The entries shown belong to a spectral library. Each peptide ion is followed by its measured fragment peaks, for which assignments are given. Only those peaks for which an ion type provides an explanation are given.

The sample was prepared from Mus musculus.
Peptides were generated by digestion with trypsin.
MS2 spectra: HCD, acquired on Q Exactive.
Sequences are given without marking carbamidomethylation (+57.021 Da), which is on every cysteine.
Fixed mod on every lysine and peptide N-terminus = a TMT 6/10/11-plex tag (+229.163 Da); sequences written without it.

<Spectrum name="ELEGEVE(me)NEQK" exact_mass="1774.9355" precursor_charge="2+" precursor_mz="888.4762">
<m_z>230.170 331.218 359.213 376.276 444.302 472.297 486.324 487.307 504.335 573.345 601.339 615.367 633.376 658.360 730.391 747.420 759.410 787.404 879.467 886.472 989.546 1029.537 1143.573 1175.613 1272.612 1417.732</m_z>
<abundance>1000 222 490 322 86 181 18 65 209 76 221 36 85 76 19 111 68 258 42 114 67 55 43 86 51 42</abundance>
<label>"intact tag" "a1" "b1" "y1" "a2" "b2" "y2-H2O" "y2-NH3" "y2" "a3" "b3" "y3-H2O" "y3" "b4" "y4-NH3" "y4" "a5" "b5" "p-H2O²⁺" "b6" "y6" "b7" "b8" "y8" "b9" "y10"</label>
</Spectrum>
ID confidence: 0.90

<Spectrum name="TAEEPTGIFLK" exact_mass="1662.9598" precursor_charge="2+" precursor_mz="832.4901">
<m_z>120.081 199.108 230.171 303.223 331.219 369.214 376.276 384.245 402.255 489.360 503.304 531.299 632.346 636.429 660.341 806.539 858.436 915.461 1004.633</m_z>
<abundance>104 44 1000 145 167 31 527 32 191 153 54 330 100 169 259 41 35 52 119</abundance>
<label>"imm. F" "int. PT" "intact tag" "a1" "b1" "int. PTGI" "y1" "b2-H2O" "b2" "y2" "a3" "b3" "a4" "y3" "b4" "y5" "b6" "b7" "y7"</label>
</Spectrum>
ID confidence: 0.99